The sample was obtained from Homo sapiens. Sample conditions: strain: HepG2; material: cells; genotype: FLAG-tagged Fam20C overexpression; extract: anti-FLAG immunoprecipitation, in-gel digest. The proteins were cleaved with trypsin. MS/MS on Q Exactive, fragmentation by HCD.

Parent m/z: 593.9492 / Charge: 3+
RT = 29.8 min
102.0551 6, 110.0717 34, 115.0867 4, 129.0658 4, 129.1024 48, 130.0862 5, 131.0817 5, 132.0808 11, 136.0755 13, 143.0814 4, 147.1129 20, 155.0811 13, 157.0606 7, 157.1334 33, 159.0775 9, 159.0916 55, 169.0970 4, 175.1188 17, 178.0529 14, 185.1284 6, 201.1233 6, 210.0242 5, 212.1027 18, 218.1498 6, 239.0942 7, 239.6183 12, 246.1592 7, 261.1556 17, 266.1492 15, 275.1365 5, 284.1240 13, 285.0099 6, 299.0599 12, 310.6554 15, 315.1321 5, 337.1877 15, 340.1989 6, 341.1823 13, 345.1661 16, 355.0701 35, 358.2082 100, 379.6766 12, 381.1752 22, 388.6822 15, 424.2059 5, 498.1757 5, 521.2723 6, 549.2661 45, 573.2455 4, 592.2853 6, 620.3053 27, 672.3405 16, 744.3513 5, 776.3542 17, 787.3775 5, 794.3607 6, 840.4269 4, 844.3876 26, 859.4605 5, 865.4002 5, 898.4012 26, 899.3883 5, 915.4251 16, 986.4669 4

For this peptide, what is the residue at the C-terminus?
That is lysine (K).

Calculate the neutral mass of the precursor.
1778.826 Da. Working: subtract the proton mass 1.00728 from the m/z, then multiply by 3.

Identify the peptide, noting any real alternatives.
* PGEPPAASSAAGDAGWPNK (0.99)

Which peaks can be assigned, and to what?
| m/z | ion |
|---|---|
| 147.1129 | y1 |
| 261.1556 | y2 |
| 131.0817 | y2(2+) |
| 358.2082 | y3 |
| 672.3405 | y6 |
| 787.3775 | y7 |
| 844.3876 | y8 |
| 915.4251 | y9 |
| 986.4669 | y10 |
| 155.0811 | b2 |
| 284.1240 | b3 |
| 381.1752 | b4 |
| 549.2661 | b6 |
| 620.3053 | b7 |
| 794.3607 | b9 |
| 865.4002 | b10 |
| 129.1024 | y1-18 |
| 130.0862 | y1-17 |
| 340.1989 | y3-18 |
| 341.1823 | y3-17 |
| 898.4012 | y9-17 |
| 776.3542 | b9-18 |
| 521.2723 | a6 |
| 115.0867 | int. AA-28 |
| 129.0658 | int. AG |
| 143.0814 | int. AA |
| 159.0775 | int. AS |
| 169.0970 | int. PA |
| 212.1027 | int. PN |
| 266.1492 | int. PPA |
| 315.1321 | int. AAGD |
| 337.1877 | int. PPAA |
| 102.0551 | imm(E) |
| 159.0916 | imm(W) |

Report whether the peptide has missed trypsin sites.
The peptide contains none.

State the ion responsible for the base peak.
The identity of the m/z 358.2082 peak is y3: the last 3 residues (PNK), charge 1+.